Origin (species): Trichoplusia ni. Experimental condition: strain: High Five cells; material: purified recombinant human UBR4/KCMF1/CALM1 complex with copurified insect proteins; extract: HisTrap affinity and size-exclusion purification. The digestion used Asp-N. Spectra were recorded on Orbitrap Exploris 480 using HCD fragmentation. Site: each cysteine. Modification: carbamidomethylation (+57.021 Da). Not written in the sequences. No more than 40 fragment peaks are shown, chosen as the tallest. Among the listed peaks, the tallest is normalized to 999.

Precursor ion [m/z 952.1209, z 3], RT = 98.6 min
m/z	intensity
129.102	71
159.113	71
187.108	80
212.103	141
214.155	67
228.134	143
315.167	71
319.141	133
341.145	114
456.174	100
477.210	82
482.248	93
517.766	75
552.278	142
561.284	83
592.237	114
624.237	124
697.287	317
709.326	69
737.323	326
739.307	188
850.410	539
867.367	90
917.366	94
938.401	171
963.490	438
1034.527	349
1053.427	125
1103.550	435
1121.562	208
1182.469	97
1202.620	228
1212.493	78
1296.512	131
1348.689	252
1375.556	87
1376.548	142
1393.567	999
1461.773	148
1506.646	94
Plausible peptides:
* DEQNHLLIASVQLPNEDAQFDASHY	90%
Mods: none; Chemical formula: C124H184N34O44; Monoisotopic mass: 2853.3206 Da; Intensity explained: 96%; Backbone bonds with an ion: 17 of 24; Organism: Trichoplusia ni; Measured neutral mass: 2853.341 Da; Order not fixed by the main ion series: D1-H5, V11-Q12, A22-S23, H24-Y25
Marked peaks: 159.11 -> int. SV-CO, 187.11 -> int. SV, 212.10 -> int. PN, 228.13 -> int. VQ, 315.17 -> int. SVQ, 319.14 -> y2+, 341.15 -> int. PNE, 456.17 -> int. PNED, 477.21 -> y4+, 482.25 -> b8++, 517.77 -> b9++, 552.28 -> b10-H2O++, 561.28 -> b10++, 592.24 -> y5+, 624.24 -> b5+, 697.29 -> y12++, 709.33 -> a6+, 737.32 -> b6+, 739.31 -> y6+, 850.41 -> b7+, 867.37 -> y7+, 938.40 -> y8+, 963.49 -> b8+, 1034.53 -> b9+, 1053.43 -> y9+, 1103.55 -> b10-H2O+, 1121.56 -> b10+, 1182.47 -> y10+, 1202.62 -> b11-H2O+, 1296.51 -> y11+, 1348.69 -> b12+, 1375.56 -> y12-H2O+, 1376.55 -> y12-NH3+, 1393.57 -> y12+, 1461.77 -> b13+, 1506.65 -> y13+